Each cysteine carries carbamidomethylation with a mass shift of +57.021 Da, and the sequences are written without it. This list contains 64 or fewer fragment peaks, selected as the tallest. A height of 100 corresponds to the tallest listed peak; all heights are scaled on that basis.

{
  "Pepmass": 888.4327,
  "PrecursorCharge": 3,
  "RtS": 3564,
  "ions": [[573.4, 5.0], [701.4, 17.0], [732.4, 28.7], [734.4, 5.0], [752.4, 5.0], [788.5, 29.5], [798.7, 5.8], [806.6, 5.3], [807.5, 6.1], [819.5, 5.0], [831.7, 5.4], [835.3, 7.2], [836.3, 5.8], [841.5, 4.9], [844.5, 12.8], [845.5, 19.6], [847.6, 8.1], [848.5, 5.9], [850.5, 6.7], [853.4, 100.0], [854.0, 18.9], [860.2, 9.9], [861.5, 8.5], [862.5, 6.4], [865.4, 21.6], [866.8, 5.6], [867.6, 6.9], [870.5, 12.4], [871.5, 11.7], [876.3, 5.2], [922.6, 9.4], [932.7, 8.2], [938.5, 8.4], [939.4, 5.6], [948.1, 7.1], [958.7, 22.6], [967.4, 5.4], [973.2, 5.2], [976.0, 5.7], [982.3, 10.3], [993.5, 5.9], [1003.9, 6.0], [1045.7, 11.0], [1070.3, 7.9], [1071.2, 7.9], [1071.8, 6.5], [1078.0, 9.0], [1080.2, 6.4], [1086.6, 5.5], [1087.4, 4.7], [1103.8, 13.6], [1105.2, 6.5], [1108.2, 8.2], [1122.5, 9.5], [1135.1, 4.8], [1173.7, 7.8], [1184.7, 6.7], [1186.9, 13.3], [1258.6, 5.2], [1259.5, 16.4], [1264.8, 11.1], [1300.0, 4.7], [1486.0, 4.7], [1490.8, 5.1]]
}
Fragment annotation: y5 573.4, y7 701.4, y8 788.5, y10 958.7, y12 1173.7, y22++ 1086.6, y23++ 1122.5, b7 752.4, b8 865.4, b9 922.6, b10 993.5, b13 1264.8, b15 1490.8, b17++ 853.4, b19++ 938.5, b20++ 982.3, b23++ 1103.8, b26++ 1259.5, y9-NH3 870.5, b7-H2O 734.4, b8-H2O 847.6, b17-H2O++ 844.5
Peptide call: DAAYAMELGADGVLLNTAVSGADDPVK, very high
Calculated monoisotopic mass: 2662.2796 Da
Precursor mass error: -1.3 ppm
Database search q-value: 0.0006
Protein's organism: Bacillus subtilis
Precursor neutral mass: 2662.276 Da
Residues the ladder does not order: D1-Y4, M6-E7, D11-V13, N16-T17, A18-V19, G21-A22, D24-V26

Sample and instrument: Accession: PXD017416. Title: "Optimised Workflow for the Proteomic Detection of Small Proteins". In terms of species, the sample is from Bacillus subtilis subsp. subtilis str. 168. The sample: strain: 168 trp+; material: cells (intracellular proteins); extract: Lys-C digest; method: LTQ Orbitrap Elite, CID. The spectra were recorded with CID fragmentation. Fragments were measured at unit resolution, so match them within 0.5 m/z.